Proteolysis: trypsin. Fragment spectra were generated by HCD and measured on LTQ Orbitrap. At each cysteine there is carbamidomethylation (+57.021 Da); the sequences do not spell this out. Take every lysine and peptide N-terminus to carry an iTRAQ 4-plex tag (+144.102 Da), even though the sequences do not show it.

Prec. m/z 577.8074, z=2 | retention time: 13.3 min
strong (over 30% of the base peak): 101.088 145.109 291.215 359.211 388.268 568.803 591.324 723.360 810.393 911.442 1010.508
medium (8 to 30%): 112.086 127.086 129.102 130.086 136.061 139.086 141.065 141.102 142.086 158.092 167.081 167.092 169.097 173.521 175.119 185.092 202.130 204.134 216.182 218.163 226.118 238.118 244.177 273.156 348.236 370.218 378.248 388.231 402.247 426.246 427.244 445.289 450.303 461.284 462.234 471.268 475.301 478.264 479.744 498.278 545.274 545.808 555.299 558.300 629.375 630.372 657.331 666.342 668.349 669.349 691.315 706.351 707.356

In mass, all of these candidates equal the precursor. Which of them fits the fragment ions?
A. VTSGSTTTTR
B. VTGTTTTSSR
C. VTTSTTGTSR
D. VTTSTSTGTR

Choose A, VTSGSTTTTR.

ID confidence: 0.99
Fragment matches: 112.086 = immonium R-NH3; 145.109 = tag ion; 158.092 = y1-NH3; 175.119 = y1; 216.182 = a1; 244.177 = b1; 471.268 = b4-H2O; 478.264 = y4; 558.300 = b5-H2O; 568.803 = precursor-H2O²⁺; 666.342 = y6; 723.360 = y7; 810.393 = y8; 911.442 = y9